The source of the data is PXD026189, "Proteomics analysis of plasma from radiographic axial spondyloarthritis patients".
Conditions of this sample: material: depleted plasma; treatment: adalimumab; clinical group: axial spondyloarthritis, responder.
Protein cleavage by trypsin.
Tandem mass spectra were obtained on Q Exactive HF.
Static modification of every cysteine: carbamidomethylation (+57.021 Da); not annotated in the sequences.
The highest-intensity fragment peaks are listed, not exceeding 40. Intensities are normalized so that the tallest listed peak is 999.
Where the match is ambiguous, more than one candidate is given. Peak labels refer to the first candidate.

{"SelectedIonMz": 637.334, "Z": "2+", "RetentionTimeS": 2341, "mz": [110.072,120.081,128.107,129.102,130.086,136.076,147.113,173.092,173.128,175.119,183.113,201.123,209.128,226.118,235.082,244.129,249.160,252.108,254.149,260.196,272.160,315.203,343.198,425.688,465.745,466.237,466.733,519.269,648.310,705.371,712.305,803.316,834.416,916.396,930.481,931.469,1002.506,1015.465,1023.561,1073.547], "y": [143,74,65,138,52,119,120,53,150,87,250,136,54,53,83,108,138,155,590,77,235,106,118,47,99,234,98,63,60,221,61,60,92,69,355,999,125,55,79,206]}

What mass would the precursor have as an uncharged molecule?
1272.653 Da [(m/z − 1.00728) × 2].

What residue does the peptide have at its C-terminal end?
Arginine, R.

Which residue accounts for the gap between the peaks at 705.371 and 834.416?
Here the gap is 129.045, a match for glutamine (Q) with deamidation with its residue mass of 129.043.

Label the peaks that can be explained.
175.119 y1, 519.269 y4, 705.371 y6, 834.416 y7, 931.469 y8, 466.237 y8++, 1002.506 y9, 1073.547 y10, 201.123 b2, 272.160 b3, 343.198 b4, 183.113 b2-H2O, 254.149 b3-H2O, 173.128 a2, 315.203 a4, 173.092 internal TA, 226.118 internal TAA-H2O, 244.129 internal TAA

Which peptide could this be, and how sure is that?
VTAAPQ(+0.98)SVCALR - 99%

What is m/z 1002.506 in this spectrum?
Assignment for m/z 1002.506: y9, i.e. the last 9 residues (APQSVCALR), charge 1+.